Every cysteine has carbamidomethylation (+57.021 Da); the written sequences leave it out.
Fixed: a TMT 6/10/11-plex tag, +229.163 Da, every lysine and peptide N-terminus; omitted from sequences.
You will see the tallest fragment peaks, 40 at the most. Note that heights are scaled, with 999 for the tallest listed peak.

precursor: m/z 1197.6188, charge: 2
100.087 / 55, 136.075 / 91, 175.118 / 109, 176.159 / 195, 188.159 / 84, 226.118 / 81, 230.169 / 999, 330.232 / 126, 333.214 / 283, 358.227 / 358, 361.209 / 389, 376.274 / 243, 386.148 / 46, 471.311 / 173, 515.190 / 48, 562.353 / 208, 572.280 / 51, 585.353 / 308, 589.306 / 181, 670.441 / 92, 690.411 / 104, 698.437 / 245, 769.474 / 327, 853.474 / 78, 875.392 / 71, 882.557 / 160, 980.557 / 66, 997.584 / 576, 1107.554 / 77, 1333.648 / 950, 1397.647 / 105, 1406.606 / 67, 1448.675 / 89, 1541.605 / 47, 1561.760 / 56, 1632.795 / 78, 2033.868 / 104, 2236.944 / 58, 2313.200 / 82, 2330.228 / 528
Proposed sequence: QLNLAIDPENQYLPAYM[+15.9949]R (0.90)
Molecular formula: C104[13C]4H169N26[15N]O32S
Calculated mass: 2393.2252 Da
Matched intensity: 65%
From protein: Tropomodulin (NEMVEDRAFT_v1g102755, A7S397)
Neutral mass: 2393.223 Da
Fragment matches: 136.075 = Imm-Y, 175.118 = y1, 230.169 = cleaved tag, 330.232 = a1, 358.227 = b1, 471.311 = b2, 585.353 = b3, 589.306 = y5-CH4SO, 670.441 = a4, 698.437 = b4, 769.474 = b5, 882.557 = b6, 980.557 = b7-NH3, 997.584 = b7, 1107.554 = y9-CH4SO, 1333.648 = y11-CH4SO, 1397.647 = y11, 1448.675 = y12-CH4SO, 1561.760 = y13-CH4SO, 1632.795 = y14-CH4SO

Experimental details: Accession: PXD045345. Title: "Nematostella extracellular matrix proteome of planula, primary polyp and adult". The sample comes from Nematostella vectensis. The sample: material: decellularized mesoglea (extracellular matrix). Peptides were generated by digestion with trypsin. These spectra were measured on Q Exactive.